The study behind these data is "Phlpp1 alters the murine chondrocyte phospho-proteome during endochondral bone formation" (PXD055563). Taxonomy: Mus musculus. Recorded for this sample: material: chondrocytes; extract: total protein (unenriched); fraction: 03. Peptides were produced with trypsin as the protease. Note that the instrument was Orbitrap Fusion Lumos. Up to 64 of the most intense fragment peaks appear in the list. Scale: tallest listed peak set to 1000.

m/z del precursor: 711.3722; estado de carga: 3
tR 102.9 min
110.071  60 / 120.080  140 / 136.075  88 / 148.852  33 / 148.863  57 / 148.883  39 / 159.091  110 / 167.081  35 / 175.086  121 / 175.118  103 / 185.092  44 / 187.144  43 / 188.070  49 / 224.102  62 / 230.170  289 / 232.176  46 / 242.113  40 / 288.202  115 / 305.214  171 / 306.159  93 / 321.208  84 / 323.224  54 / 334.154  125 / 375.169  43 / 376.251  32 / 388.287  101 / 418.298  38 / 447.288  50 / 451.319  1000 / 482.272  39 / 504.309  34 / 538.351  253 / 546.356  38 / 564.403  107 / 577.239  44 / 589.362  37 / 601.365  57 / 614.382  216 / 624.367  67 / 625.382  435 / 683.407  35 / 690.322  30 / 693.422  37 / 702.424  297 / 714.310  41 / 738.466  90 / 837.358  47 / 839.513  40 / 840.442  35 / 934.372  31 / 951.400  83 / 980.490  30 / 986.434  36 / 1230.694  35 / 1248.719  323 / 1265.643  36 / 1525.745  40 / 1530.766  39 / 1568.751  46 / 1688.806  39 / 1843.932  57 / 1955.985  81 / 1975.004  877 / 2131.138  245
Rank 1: FWQDLM(+15.99)NIAGTTLSSK(+304.21) (secure)
Calculated monoisotopic mass: 2131.0944 Da | Explained intensity: 38% | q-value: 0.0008
Annotation:
110.071  60 = none / 120.080  140 = immonium F / 136.075  88 = none / 148.852  33 = none / 148.863  57 = none / 148.883  39 = none / 159.091  110 = immonium W / 167.081  35 = none / 175.086  121 = none / 175.118  103 = none / 185.092  44 = none / 187.144  43 = none / 188.070  49 = none / 224.102  62 = none / 230.170  289 = none / 232.176  46 = none / 242.113  40 = none / 288.202  115 = none / 305.214  171 = tag ion / 306.159  93 = a2 / 321.208  84 = none / 323.224  54 = none / 334.154  125 = b2 / 375.169  43 = internal LM(+15.99)N / 376.251  32 = none / 388.287  101 = none / 418.298  38 = none / 447.288  50 = none / 451.319  1000 = y1 / 482.272  39 = none / 504.309  34 = none / 538.351  253 = y2 / 546.356  38 = none / 564.403  107 = none / 577.239  44 = b4 / 589.362  37 = none / 601.365  57 = none / 614.382  216 = none / 624.367  67 = none / 625.382  435 = y3 / 683.407  35 = none / 690.322  30 = b5 / 693.422  37 = none / 702.424  297 = none / 714.310  41 = none / 738.466  90 = y4 / 837.358  47 = b6 / 839.513  40 = y5 / 840.442  35 = none / 934.372  31 = b7-NH3 / 951.400  83 = b7 / 980.490  30 = none / 986.434  36 = none / 1230.694  35 = none / 1248.719  323 = none / 1265.643  36 = none / 1525.745  40 = none / 1530.766  39 = none / 1568.751  46 = none / 1688.806  39 = none / 1843.932  57 = none / 1955.985  81 = none / 1975.004  877 = none / 2131.138  245 = none